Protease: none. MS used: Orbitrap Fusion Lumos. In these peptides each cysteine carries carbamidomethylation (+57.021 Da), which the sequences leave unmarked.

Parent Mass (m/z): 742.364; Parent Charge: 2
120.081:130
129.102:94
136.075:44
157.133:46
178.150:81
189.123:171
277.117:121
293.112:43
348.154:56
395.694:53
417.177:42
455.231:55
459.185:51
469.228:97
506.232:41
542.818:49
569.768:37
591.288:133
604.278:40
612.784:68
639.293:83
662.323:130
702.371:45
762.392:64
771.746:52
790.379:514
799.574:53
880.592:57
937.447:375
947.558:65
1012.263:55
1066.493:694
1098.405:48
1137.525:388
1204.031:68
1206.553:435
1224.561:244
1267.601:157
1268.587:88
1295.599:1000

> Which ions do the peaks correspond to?
189.123: y2 +LG
591.288: b5
662.323: b6 +A
790.379: b7 +Q
395.694: b7 2+
937.447: b8 +F
469.228: b8 2+
1066.493: b9 +E
1137.525: b10 +A
1224.561: b11 +S
612.784: b11 2+
1295.599: b12 +A
1206.553: b11-H2O
639.293: b12-H2O 2+
762.392: a7
1267.601: a12
277.117: int. FE
348.154: int. FEA
120.081: Imm-F
136.075: Imm-Y

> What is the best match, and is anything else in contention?
GRDYVAQFEASALG
Posterior probability: 99%